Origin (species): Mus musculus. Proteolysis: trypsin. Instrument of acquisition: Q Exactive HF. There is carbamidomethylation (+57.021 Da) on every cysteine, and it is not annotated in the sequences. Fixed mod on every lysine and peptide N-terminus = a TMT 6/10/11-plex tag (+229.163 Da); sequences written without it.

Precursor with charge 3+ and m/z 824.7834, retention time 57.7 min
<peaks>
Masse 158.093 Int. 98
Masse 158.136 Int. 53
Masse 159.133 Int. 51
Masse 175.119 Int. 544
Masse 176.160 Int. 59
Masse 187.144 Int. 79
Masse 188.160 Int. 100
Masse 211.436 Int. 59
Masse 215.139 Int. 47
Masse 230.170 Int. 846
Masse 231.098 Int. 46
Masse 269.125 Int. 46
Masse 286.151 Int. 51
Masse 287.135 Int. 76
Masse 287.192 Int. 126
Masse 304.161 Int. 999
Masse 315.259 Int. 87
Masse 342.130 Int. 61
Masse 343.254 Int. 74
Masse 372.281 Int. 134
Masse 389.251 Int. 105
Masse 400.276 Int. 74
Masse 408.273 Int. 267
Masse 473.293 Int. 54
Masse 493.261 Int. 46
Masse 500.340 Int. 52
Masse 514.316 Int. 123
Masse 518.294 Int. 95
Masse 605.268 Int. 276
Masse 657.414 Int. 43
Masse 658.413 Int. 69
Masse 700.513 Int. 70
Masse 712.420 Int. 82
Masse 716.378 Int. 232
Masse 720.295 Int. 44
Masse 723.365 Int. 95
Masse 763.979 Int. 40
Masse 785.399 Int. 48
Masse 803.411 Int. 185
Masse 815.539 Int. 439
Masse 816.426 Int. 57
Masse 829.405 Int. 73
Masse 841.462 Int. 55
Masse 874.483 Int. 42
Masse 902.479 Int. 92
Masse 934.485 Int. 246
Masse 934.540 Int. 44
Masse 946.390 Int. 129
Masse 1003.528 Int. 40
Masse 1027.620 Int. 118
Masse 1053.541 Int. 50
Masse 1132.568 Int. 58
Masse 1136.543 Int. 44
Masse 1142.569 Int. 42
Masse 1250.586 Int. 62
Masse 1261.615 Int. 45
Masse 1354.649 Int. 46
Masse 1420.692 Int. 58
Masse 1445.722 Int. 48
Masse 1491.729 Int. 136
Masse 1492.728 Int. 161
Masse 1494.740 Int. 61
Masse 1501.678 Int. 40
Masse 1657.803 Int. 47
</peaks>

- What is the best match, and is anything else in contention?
  IKDPDAAKPEDWDER
How sure: 99%

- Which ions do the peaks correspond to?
  y1: 175.119
y2: 304.161
y4: 605.268
y5: 720.295
y7: 946.390
y10: 1445.722
y10++: 723.365
y12: 1657.803
y12++: 829.405
b1: 343.254
b2: 700.513
b3: 815.539
b3++: 408.273
b5: 1027.620
b5++: 514.316
b8++: 763.979
b11++: 934.540
y1-NH3: 158.093
y2-H2O: 286.151
y2-NH3: 287.135
a1: 315.259
int(PED): 342.130
int(KD): 473.293
int(AAK): 500.340
int(PDAAK): 712.420
tag ion: 230.170
Likely co-fragmented peptide: GLNSDSVTEETLR, charge 2, m/z 825.43; its peaks: y3 389.251, b2 400.276, y4 518.294, b5 716.378, b6 803.411, b7 902.479, y8 934.485, b8 1003.528, b9 1132.568, y10 1136.543, y11 1250.586, b10 1261.615